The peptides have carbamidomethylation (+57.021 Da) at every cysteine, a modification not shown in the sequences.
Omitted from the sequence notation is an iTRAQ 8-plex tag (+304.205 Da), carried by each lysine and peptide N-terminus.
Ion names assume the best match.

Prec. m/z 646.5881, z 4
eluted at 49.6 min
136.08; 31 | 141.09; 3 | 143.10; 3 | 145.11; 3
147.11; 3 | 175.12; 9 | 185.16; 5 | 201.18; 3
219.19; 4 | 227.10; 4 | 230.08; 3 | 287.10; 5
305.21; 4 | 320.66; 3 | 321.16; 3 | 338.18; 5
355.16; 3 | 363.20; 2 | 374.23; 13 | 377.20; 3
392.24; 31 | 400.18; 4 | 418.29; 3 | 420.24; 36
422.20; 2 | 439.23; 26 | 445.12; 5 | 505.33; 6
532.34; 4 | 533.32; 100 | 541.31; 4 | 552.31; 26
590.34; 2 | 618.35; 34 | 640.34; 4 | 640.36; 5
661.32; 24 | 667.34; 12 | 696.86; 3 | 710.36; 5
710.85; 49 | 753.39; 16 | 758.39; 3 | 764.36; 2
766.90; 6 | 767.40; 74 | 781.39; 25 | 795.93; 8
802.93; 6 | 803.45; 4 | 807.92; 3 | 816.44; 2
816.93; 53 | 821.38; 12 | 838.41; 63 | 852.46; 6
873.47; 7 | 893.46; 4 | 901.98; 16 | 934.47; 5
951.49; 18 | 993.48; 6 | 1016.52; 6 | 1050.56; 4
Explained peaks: y1 = 175.12, y2 = 338.18, y3 = 439.23, y4 = 552.31, y5 = 667.34, y7 = 838.41, y8 = 951.49, y9 = 1050.56, y14++ = 795.93, b1 = 392.24, b6 = 993.48, b9++ = 661.32, b10++ = 710.85, b11++ = 767.40, b12++ = 816.93, b13++ = 873.47, b14++ = 901.98, b16++ = 1016.52, y2-NH3 = 321.16, y3-NH3 = 422.20, y6-NH3 = 764.36, y7-NH3 = 821.38, y8-NH3 = 934.47, b11-H2O++ = 758.39, b12-H2O++ = 807.92, b14-NH3++ = 893.46, a3 = 590.34, internal PE = 227.10, internal ND = 230.08, internal GND = 287.10, internal IGND = 400.18, immonium Y = 136.08, whole tag = 305.21
Hits:
  SPEYPDGRDVIVIGNDITYR [high]
Elemental formula: C107[13C]7H179N30[15N]O37; Calculated monoisotopic mass: 2582.3283 Da; Intensity explained: 62%; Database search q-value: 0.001; Observed mass: 2582.323 Da; Stretches of unproven order: P2-D6, G7-D9

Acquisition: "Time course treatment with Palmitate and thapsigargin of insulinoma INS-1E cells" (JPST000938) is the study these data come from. The analysed material came from Rattus rattus. Experimental condition: material: INS-1E insulinoma cells; strain: INS-1E. Proteins were cut into peptides with trypsin. Measured on LTQ Orbitrap Velos (HCD).